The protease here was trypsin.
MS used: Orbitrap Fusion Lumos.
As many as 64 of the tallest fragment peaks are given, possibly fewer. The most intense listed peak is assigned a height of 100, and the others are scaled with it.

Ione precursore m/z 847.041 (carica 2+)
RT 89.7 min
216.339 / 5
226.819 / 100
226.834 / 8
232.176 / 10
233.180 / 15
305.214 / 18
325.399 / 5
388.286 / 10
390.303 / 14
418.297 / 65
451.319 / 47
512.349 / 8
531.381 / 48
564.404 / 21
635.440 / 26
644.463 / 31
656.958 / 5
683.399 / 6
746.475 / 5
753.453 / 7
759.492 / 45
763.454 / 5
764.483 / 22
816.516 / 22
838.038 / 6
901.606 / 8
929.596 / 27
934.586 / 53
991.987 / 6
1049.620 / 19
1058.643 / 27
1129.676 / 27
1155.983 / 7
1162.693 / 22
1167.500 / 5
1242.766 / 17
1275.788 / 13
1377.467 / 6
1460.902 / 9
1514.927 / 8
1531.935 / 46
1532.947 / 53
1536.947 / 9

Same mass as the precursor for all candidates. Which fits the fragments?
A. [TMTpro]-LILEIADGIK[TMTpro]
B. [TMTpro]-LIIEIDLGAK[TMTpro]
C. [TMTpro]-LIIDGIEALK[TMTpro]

It's C: [TMTpro]-LIIDGIEALK[TMTpro]. Looking at matched b and y ions, we get 10 for A, 8 for B and 17 for C.

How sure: confident
Fragment matches: tag ion = 305.214, a1 = 390.303, b1 = 418.297, y1 = 451.319, b2 = 531.381, y2 = 564.404, y3 = 635.440, b3 = 644.463, y4-H2O = 746.475, b4 = 759.492, y4 = 764.483, b5 = 816.516, prec-H2O^2 = 838.038, a6 = 901.606, b6 = 929.596, y6 = 934.586, y7 = 1049.620, b7 = 1058.643, b8 = 1129.676, y8 = 1162.693, b9 = 1242.766, y9 = 1275.788